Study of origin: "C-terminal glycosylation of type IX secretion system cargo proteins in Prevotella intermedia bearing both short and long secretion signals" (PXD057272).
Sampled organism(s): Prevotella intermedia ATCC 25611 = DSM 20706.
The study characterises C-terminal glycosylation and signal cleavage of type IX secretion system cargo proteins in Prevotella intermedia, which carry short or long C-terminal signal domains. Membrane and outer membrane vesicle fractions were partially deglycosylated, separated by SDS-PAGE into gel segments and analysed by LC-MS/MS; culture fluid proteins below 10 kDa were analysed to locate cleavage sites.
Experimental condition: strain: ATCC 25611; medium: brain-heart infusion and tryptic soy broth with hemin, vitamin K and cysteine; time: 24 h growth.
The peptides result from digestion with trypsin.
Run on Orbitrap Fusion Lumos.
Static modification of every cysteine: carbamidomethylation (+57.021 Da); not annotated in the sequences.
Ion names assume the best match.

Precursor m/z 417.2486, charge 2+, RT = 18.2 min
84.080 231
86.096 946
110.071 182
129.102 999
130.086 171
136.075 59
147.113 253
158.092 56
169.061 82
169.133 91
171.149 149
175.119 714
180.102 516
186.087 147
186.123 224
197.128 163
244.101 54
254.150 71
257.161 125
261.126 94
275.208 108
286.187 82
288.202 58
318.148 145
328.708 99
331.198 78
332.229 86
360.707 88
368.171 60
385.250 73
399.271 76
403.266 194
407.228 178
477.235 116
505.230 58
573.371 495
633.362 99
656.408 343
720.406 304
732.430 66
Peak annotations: {"147.113": "y1", "275.208": "y2", "332.229": "y3", "403.266": "y4", "573.371": "y6", "720.406": "y7", "360.707": "y7(2+)", "261.126": "b2", "318.148": "b3", "129.102": "y1-H2O", "130.086": "y1-NH3", "656.408": "y7-CH4SO", "328.708": "y7-CH4SO(2+)", "197.128": "b2-CH4SO", "254.150": "b3-CH4SO", "385.250": "prec-CH4SO(2+)", "257.161": "internal-AGK", "84.080": "imm. K-NH3", "86.096": "imm. L/I"}
Proposed sequence: IM(ox)GIAGKK
How sure: near certain, 99%
Alternative assignments: nothing close
PTMs: oxidation on M2
Calculated mass: 832.4841 Da
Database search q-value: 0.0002
Protein: Cell division protein FtsA (ftsA, A0A2M8TW97)
Protein positions: 15-22
Organism: Prevotella intermedia
Observed mass: 832.483 Da
Order not fixed by the main ion series: none